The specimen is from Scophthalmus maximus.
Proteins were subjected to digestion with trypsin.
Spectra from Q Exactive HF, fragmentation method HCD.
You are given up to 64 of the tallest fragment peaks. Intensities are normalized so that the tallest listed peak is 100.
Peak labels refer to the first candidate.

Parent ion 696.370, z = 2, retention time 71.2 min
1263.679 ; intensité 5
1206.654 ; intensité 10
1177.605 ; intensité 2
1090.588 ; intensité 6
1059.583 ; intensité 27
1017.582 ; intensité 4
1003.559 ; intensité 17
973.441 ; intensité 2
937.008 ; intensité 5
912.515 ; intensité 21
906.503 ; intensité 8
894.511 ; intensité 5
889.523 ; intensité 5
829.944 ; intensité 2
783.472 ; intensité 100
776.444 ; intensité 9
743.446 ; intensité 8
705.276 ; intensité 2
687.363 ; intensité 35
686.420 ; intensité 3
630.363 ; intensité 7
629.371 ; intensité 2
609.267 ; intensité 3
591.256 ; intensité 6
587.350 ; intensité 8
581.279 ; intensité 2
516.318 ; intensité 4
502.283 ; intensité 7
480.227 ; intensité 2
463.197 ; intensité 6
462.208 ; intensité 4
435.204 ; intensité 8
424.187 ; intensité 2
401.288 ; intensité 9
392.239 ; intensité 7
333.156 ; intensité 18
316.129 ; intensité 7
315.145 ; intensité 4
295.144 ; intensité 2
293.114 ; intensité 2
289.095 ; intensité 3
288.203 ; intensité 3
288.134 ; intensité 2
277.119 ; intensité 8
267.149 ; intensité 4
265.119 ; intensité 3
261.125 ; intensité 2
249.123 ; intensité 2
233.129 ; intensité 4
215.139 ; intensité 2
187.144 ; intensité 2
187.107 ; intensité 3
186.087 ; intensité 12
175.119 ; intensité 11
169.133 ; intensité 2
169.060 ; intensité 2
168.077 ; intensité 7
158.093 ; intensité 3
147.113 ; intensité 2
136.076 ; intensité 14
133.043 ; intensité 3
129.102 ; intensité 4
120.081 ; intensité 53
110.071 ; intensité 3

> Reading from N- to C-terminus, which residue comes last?
It is arginine (R).

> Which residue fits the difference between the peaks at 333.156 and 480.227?
Gap 147.071: phenylalanine (F), residue mass 147.068.

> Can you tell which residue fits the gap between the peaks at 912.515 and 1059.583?
Subtraction gives 147.068, which matches the residue mass of phenylalanine (F) (147.068).

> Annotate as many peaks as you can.
y1 175.12; y2 288.20; y3 401.29; y4 516.32; y5 587.35; y6 686.42; y7 783.47; y7^2 392.24; y8 912.52; y9 1059.58; y10 1206.65; y11 1263.68; b2 186.09; b3 333.16; b4 480.23; b5 609.27; y8-H2O 894.51; b2-H2O 168.08; b2-NH3 169.06; b3-H2O 315.15; b3-NH3 316.13; b4-NH3 463.20; b5-H2O 591.26; b9-H2O 973.44; a2 158.09; prec-H2O^2 687.36; internal FE-CO 249.12; internal FF-CO 267.15; internal FE 277.12; internal FF 295.14; internal FFE 424.19; Imm-F 120.08

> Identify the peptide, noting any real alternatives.
QGFFEPVADLIR (almost certain)
Further peaks fit a co-eluting peptide: YEEDVSYLSPYLNEVIR/3 at m/z 697.01, with b2 293.11; y6 743.45; y7 906.50; y8 1003.56; y9 1090.59